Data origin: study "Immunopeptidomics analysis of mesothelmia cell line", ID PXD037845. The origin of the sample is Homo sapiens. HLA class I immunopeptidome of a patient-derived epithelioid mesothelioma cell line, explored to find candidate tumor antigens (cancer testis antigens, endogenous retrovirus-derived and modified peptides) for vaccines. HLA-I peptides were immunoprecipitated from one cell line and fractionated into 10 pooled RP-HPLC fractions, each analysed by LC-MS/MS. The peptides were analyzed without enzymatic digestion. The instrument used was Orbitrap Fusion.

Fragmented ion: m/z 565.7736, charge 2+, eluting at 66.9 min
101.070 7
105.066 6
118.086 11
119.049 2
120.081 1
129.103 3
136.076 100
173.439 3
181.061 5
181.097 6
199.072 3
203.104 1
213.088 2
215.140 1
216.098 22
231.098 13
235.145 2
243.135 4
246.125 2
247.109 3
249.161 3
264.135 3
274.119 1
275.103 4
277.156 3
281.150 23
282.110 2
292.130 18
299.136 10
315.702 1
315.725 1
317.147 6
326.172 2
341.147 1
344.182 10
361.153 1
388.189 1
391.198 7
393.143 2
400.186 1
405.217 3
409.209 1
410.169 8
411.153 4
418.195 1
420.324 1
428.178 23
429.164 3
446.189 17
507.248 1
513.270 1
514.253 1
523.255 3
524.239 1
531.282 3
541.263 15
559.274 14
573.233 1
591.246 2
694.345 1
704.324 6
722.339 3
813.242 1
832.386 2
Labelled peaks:
  136.076 Imm-Y
  281.150 y2
  428.178 b4-H2O
  216.098 b2
  292.130 internal-YQ
  446.189 b4
  541.263 b5-H2O
  559.274 b5
  231.098 internal-TE
  118.086 y1
  299.136 b3-H2O
  344.182 internal-TEI
  101.070 Imm-Q
  391.198 y3-H2O
  704.324 b6-H2O
  317.147 b3
  243.135 internal-EI
  722.339 b6
  531.282 a5
  199.072 b2-NH3
  429.164 b4-NH3
  249.161 internal-IY-CO
  405.217 internal-IYQ
  264.135 internal-YQ-CO
  277.156 internal-IY
  326.172 internal-TEI-H2O
  832.386 b7-H2O
  213.088 internal-TE-H2O
  409.209 y3
  203.104 internal-TE-CO
  215.140 internal-EI-CO
  507.248 internal-TEIY
  694.345 a6
  418.195 a4
Putative peptide: SQTEIYQYV
Match confidence: 99%
Modified residues: none
Elemental formula: C51H75N11O18
Precursor mass error: +3.1 ppm
Bond coverage: 7 of 8
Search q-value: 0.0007
Source protein: Rho GTPase-activating protein 7 (DLC1, Q96QB1)
Location: 1407-1415